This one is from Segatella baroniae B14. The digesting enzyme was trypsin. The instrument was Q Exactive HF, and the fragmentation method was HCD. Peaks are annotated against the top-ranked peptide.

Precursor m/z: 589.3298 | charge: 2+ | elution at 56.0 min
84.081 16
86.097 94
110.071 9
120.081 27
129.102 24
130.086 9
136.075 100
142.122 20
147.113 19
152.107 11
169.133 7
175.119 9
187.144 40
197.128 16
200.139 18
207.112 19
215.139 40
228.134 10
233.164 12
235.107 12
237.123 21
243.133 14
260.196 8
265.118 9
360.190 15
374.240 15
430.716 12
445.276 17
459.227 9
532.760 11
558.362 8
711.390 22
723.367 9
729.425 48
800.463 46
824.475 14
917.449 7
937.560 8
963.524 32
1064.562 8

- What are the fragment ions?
  147.113 y1
260.196 y2
374.240 y3
445.276 y4
558.362 y5
729.425 y7
800.463 y8
963.524 y9
215.139 b2
129.102 y1-18
130.086 y1-17
197.128 b2-18
360.190 b3-18
187.144 a2
200.139 int NL-28
207.112 int YA-28
228.134 int NL
235.107 int YA
237.123 int TY-28
265.118 int TY
84.081 Imm-K-17
86.097 Imm-L/I
136.075 Imm-Y

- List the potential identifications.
  1. LTYAGNLANLK [0.99]

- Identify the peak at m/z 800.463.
  That peak, m/z 800.463, is y8: the last 8 residues (AGNLANLK), charge 1+.

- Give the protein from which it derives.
  dTDP-glucose 4,6-dehydratase (rfbB_2, D8E0D7), residues 37 to 47; the same sequence is also encoded elsewhere (other genes: 1).